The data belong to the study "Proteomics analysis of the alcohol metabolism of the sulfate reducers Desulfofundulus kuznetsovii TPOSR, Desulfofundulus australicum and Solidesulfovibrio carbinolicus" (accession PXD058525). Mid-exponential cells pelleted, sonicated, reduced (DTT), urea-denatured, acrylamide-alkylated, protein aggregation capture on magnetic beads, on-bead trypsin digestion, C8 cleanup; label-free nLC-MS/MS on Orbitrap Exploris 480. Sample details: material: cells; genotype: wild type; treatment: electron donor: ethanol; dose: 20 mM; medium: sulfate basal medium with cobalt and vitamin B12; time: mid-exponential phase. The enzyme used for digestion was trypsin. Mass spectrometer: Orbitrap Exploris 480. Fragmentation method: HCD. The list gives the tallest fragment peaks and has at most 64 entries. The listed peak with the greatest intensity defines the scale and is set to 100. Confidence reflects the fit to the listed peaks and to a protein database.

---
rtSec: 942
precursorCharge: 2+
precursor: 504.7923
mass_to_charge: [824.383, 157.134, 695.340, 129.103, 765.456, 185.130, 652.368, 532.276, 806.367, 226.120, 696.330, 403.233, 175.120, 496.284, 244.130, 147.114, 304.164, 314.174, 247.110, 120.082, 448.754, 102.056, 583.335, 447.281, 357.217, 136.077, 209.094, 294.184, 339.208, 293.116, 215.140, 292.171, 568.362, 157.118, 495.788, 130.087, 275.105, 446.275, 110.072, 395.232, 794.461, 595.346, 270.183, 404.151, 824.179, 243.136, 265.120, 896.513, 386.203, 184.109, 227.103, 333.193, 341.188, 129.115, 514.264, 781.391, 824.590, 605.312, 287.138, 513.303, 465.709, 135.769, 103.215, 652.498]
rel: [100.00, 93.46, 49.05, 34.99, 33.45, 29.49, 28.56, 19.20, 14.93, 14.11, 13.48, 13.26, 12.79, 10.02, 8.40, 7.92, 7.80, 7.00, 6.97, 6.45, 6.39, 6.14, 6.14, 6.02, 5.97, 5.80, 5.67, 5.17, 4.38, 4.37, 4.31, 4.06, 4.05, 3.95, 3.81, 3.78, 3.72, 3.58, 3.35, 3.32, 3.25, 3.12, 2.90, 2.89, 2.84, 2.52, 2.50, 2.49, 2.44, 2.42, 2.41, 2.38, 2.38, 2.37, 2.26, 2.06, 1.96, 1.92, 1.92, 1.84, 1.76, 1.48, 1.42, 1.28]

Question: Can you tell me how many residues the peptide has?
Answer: 9 residues in total.

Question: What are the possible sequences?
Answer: {"DKLGVTTFK": 0.99}

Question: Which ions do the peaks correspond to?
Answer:
- immonium F, 120.082
- y1-H2O, 129.103
- y1-NH3, 130.087
- y1, 147.114
- b2-H2O, 226.120
- b2-NH3, 227.103
- b2, 244.130
- int LGV, 270.183
- y2, 294.184
- b3-H2O, 339.208
- b3, 357.217
- y3, 395.232
- y8^2+, 447.281
- precursor-H2O^2+, 495.788
- y4, 496.284
- b5, 513.303
- y5, 595.346
- y6, 652.368
- y7, 765.456
Likely also present: AIEYEVER/2 at m/z 504.76, with y1 175.120, b2 185.130, y2 304.164, b3 314.174, y3 403.233, y4 532.276, y5 695.340, y6 824.383